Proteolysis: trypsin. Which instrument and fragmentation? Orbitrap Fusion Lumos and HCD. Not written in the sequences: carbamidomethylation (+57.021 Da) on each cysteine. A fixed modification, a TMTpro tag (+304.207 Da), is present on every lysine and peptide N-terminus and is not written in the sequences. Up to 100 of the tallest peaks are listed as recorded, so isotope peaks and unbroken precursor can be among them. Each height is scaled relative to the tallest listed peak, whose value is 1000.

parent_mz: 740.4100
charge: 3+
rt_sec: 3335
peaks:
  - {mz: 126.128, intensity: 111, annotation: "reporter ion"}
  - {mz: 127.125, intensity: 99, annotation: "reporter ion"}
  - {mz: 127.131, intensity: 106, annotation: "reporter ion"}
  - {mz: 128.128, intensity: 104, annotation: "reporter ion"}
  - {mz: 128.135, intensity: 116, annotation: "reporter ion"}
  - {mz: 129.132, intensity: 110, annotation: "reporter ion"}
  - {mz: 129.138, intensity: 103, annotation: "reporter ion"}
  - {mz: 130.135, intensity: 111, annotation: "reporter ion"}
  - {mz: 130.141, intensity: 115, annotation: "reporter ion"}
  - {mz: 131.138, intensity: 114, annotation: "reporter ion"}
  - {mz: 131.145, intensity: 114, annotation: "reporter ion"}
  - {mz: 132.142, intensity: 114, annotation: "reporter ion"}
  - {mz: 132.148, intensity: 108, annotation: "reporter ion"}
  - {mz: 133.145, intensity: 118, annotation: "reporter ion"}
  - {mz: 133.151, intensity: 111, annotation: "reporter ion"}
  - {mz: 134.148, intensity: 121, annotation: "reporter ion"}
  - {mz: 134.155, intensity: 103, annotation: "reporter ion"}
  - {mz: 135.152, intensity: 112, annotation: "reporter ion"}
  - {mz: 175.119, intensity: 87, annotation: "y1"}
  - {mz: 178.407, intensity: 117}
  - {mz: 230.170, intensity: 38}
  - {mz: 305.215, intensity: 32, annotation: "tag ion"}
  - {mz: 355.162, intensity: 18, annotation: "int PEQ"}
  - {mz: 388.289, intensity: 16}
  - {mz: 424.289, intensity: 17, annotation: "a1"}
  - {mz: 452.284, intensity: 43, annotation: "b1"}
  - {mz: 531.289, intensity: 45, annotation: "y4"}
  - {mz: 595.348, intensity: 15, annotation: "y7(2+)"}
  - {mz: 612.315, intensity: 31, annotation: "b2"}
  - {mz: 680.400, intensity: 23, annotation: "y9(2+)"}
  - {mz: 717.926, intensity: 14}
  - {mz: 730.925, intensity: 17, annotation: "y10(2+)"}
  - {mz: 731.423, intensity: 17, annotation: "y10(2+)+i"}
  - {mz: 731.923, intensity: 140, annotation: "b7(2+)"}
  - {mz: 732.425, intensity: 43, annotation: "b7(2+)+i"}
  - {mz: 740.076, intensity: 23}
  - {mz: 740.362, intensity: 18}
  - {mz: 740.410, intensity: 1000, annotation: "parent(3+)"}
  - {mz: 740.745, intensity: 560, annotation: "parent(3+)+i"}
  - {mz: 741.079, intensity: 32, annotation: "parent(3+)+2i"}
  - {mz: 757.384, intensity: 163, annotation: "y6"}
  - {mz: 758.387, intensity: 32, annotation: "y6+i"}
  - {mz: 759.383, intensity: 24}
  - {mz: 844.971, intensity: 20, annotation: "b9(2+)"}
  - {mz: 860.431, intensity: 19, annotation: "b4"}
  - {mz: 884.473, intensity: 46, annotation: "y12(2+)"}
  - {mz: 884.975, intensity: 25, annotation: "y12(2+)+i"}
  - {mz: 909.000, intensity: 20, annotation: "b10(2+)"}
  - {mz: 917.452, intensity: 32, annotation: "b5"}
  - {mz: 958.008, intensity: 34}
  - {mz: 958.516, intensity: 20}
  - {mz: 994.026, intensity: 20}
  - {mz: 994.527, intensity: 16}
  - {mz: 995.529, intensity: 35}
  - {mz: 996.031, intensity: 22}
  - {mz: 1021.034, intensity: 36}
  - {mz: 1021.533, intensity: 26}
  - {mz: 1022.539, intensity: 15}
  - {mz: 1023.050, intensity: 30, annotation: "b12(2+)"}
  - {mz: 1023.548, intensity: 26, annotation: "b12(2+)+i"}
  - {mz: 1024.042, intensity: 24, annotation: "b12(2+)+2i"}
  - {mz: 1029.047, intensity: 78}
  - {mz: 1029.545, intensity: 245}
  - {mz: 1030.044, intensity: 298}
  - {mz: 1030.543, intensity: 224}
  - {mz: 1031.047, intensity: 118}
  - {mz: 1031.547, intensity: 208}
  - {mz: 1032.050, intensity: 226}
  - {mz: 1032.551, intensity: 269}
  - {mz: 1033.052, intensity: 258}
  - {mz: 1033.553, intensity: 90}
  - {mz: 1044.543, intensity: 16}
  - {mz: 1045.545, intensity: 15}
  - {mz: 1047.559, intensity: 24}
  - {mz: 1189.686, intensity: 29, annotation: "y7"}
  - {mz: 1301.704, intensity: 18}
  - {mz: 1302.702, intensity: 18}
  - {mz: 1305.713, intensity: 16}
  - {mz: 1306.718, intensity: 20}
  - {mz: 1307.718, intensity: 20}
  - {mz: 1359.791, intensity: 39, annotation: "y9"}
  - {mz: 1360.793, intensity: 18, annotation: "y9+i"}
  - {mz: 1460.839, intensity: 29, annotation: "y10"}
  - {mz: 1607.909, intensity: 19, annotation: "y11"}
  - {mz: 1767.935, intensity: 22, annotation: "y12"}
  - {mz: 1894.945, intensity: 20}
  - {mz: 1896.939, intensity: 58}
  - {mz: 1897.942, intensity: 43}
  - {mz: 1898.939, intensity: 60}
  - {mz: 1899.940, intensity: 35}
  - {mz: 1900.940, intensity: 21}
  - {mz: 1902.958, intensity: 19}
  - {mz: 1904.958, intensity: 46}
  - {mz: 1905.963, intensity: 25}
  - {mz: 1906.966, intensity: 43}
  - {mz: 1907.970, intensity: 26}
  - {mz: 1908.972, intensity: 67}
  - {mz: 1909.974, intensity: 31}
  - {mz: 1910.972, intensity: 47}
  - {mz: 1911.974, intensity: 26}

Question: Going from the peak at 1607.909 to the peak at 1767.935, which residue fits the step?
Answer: The peaks are 160.026 apart, matching cysteine (C) with carbamidomethylation with residue mass 160.031.

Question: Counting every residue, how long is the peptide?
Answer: It contains 13 residues.

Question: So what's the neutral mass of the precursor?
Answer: It is 2218.208 Da, since (m/z − 1.00728) × 3 gives that value.

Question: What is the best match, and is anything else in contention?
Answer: {"FCFTGLKPEQVER": "near certain"}

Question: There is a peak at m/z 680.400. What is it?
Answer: m/z 680.400 is y9(2+): the last 9 residues (GLKPEQVER), charge 2+.

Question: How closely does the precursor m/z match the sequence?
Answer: Against the calculated m/z of 740.4095, the error is +0.7 ppm.